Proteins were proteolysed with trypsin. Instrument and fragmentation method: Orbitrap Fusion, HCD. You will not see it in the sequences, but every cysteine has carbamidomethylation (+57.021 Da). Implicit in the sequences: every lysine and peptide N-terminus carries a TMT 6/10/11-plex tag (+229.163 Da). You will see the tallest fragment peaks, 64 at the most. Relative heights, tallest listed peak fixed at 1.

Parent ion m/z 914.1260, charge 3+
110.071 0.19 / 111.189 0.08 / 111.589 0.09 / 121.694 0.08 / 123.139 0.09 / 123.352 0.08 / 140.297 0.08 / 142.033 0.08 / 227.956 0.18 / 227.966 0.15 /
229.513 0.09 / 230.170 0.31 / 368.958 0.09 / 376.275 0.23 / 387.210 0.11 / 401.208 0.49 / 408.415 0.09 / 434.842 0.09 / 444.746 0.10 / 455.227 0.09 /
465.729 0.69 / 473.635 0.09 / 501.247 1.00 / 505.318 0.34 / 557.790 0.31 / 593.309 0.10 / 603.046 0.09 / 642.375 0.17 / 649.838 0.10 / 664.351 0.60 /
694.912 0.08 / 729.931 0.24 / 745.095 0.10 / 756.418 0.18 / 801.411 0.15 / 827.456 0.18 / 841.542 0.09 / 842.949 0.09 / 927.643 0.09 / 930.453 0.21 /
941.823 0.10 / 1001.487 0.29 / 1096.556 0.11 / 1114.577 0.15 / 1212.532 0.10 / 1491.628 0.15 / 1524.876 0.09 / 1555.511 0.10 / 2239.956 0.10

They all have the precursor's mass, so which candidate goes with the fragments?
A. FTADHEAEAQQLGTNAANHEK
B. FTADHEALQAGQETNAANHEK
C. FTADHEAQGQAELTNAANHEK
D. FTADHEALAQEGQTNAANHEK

D, i.e. FTADHEALAQEGQTNAANHEK. b and y ions with a match: 12 for A, 14 for B, 12 for C and 16 for D.

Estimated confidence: 99%
Fragment matches:
376.275 → y1
505.318 → y2
642.375 → y3
756.418 → y4
827.456 → y5
649.838 → y10^2
664.351 → b4
801.411 → b5
401.208 → b5^2
930.453 → b6
465.729 → b6^2
1001.487 → b7
501.247 → b7^2
1114.577 → b8
557.790 → b8^2
593.309 → b9^2
1096.556 → b8-H2O
110.071 → immonium H
230.170 → cleaved tag